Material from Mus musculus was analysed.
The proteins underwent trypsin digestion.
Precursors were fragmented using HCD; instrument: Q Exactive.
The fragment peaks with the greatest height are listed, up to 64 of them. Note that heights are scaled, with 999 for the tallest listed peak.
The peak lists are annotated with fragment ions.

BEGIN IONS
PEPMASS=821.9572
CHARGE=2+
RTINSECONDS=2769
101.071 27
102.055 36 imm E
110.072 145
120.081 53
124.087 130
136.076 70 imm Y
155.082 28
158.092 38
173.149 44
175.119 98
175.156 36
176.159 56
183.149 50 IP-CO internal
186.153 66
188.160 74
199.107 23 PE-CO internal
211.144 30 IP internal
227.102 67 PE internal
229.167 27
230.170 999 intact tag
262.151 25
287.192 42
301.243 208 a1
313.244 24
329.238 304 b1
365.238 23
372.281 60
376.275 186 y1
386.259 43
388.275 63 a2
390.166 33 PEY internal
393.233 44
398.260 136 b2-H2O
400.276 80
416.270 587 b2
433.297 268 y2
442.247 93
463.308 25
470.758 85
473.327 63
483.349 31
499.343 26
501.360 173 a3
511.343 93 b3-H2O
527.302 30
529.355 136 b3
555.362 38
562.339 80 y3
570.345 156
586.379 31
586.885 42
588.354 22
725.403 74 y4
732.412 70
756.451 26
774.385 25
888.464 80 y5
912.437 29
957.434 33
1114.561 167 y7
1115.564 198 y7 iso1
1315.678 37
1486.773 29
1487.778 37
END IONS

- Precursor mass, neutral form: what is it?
  Using (m/z − 1.00728) × 2, the mass is 1641.900 Da.

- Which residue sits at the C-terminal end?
  K (lysine).

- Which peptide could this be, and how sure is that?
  {"[+229.1629]-VSIPEYYEGK[+229.1629]": 0.99}